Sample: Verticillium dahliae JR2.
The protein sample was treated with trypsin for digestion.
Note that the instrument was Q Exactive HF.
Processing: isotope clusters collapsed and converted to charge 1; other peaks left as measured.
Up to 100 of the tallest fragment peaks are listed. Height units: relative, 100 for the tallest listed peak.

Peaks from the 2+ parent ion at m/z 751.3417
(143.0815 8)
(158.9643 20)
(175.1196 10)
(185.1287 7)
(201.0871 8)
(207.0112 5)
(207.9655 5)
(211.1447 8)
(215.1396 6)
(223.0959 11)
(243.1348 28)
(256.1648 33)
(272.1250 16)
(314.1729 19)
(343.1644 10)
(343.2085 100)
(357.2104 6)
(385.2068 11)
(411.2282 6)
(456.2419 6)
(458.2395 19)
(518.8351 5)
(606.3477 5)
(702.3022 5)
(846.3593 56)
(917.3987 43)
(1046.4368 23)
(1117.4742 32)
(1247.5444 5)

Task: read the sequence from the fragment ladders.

For the precursor at m/z 751.3417 in charge state 2+, the neutral mass is 1500.669 Da.

The y series is read from the C-terminus and starts from water plus a proton (19.018):
y1 175.1196: +156.1018 = R
y3 343.2085: +168.0889 = maybe A + P; order not shown
y4 458.2395: +115.0310 = D
y6 702.3022: +244.0627 = maybe D + E; order not shown
y8 846.3593: +144.0571 = maybe G + S; order not shown
y9 917.3987: +71.0394 = A
y10 1046.4368: +129.0381 = E
y11 1117.4742: +71.0374 = A
Subtracting the last y ion from MH+: 384.20 = an open gap

b series, read from the N-terminus, beginning at a proton (1.007):
b2 143.0815: +142.0742 = maybe A + A
b3 256.1648: +113.0833 = L/I
b4 385.2068: +129.0420 = E
b5 456.2419: +71.0351 = A

Combined: [gap 142.0742]LEAEA[gap 144.0571][gap 244.0627]D[gap 168.0889]R. These steps give only the mass of each gap. Each L may be isoleucine.

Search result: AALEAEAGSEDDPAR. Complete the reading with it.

142.0742 = AA (calculated 142.074)
144.0571 = GS (calculated 144.053)
244.0627 = ED (calculated 244.070)
168.0889 = PA (calculated 168.090)
The whole peptide comes to 1500.669 Da, against 1500.669 measured.

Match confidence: 0.99
Peak annotations: 343.2085 [y3]; 846.3593 [y8]; 917.3987 [y9]; 256.1648 [b3]; 1117.4742 [y11]; 243.1348 [int(LE)]; 1046.4368 [y10]; 458.2395 [y4]; 314.1729 [int(ALE)]; 272.1250 [int(AEA)]; 385.2068 [b4]; 175.1196 [y1]; 143.0815 [b2]; 201.0871 [int(EA)]; 185.1287 [int(AL)]; 215.1396 [int(LE-CO)]; 456.2419 [b5]; 357.2104 [a4]; 702.3022 [y6]